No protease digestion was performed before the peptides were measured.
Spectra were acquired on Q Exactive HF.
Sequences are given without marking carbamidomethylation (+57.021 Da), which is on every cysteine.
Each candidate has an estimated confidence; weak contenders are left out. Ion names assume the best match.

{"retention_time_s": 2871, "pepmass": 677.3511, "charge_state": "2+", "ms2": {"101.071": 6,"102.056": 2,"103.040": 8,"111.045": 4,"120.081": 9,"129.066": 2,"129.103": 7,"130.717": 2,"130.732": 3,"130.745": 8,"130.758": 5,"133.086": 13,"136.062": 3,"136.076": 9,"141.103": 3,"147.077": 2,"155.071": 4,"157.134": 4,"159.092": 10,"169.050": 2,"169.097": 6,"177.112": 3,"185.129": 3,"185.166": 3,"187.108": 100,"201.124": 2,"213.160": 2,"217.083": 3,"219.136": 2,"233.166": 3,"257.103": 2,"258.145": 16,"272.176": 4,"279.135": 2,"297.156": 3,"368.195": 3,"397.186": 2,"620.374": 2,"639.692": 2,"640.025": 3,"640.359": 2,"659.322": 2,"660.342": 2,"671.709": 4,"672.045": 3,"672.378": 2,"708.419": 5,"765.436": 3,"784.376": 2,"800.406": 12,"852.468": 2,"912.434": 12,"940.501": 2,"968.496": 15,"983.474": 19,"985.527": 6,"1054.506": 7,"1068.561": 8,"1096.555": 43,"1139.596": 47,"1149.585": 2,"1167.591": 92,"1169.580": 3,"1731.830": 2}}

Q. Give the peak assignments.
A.
| m/z | ion |
|---|---|
| 187.108 | y(2) |
| 258.145 | y(3) |
| 1169.580 | y(11) |
| 185.129 | b(2) |
| 800.406 | b(7) |
| 968.496 | b(9) |
| 1096.555 | b(10) |
| 1167.591 | b(11) |
| 169.097 | y(2)-H2O |
| 368.195 | y(4)-H2O |
| 1149.585 | b(11)-H2O |
| 157.134 | a(2) |
| 940.501 | a(9) |
| 1068.561 | a(10) |
| 1139.596 | a(11) |
| 217.083 | ES internal |
| 297.156 | PAQ internal |
| 101.071 | imm. Q |
| 102.056 | imm. E |
| 159.092 | imm. W |

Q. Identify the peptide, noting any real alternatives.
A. IAWGRESPAQAPA (confidence 99%)

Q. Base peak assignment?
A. The peak at m/z 187.108 belongs to y(2), i.e. the last 2 residues (PA), charge 1+.

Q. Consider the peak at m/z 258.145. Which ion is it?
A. m/z 258.145 represents y(3), namely the last 3 residues (APA), charge 1+.

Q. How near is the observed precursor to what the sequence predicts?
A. Taking 677.3491 as the calculated m/z, the error equals +2.9 ppm.

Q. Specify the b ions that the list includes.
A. b2, b7, b9, b10 and b11.